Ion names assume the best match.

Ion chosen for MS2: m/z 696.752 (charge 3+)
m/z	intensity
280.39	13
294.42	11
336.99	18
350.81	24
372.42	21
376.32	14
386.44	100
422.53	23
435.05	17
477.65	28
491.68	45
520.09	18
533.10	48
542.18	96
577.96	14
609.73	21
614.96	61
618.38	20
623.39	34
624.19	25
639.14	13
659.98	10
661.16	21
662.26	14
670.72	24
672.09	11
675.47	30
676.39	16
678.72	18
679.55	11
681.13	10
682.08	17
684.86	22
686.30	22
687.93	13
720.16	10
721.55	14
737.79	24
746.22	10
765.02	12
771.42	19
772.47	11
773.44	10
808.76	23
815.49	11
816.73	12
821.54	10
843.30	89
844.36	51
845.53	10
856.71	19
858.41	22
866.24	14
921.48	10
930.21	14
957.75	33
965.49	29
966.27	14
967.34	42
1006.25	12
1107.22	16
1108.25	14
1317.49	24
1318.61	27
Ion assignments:
- y6, 618.38
- y7, 746.22
- y8, 843.30
- y8++, 422.53
- b1++, 294.42
- b2++, 350.81
- b3, 771.42
- b3++, 386.44
- b4++, 435.05
- b5++, 491.68
- b6++, 542.18
- b7++, 623.39
- b8++, 672.09
- b12++, 856.71
- b14++, 957.75
- b3 M+1, 772.47
- y8 M+1, 844.36
First choice: (+229.16)-K(+229.16)LAPITYPQGLAMAR
P(correct): 0.99
Formula: C90[13C]8H164N22[15N]2O23S
Monoisotopic mass: 2087.2331 Da
Matched intensity: 41%
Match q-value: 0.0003
Observed mass: 2087.234 Da

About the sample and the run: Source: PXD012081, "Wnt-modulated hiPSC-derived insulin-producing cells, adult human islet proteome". Species: Homo sapiens. Recorded for this sample: run type: fraction series; material: hiPSC-derived pancreatic endocrine cells and adult pancreatic islets (mixed in TMT pool); extract: basic pH reversed-phase peptide fraction. Enzyme: trypsin. Fragmentation was carried out by CID, with Orbitrap Fusion as the instrument. Expect fragment mass errors of up to 0.5 m/z.